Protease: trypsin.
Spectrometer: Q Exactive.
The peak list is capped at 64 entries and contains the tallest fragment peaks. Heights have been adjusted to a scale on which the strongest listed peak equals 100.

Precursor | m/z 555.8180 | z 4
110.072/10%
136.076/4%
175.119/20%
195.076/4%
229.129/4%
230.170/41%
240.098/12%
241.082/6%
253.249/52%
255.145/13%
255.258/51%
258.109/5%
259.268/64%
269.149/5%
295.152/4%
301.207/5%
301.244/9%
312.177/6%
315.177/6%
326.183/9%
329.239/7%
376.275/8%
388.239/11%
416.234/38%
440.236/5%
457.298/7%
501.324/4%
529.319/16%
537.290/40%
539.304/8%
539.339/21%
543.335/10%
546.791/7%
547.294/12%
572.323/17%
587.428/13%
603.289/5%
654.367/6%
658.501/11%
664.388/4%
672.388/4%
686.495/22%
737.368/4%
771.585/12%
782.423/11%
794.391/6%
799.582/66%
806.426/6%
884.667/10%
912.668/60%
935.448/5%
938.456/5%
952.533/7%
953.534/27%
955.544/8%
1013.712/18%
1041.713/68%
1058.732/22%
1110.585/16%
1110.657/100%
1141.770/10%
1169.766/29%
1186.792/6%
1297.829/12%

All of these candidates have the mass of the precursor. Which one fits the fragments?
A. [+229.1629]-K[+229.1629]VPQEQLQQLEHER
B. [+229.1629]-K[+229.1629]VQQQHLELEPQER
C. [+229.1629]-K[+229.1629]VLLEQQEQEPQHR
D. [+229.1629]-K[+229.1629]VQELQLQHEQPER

[+229.1629]-K[+229.1629]VLLEQQEQEPQHR, option C.

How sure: 99%
Annotated peaks: 110.072 [imm(H)]; 175.119 [y1]; 230.170 [tag ion]; 269.149 [y4^2]; 295.152 [y2-NH3]; 312.177 [y2]; 440.236 [y3]; 537.290 [y4]; 587.428 [b1]; 658.501 [a2]; 686.495 [b2]; 771.585 [a3]; 794.391 [y6]; 799.582 [b3]; 884.667 [a4]; 912.668 [b4]; 1013.712 [a5]; 1041.713 [b5]; 1141.770 [a6]; 1169.766 [b6]; 1297.829 [b7]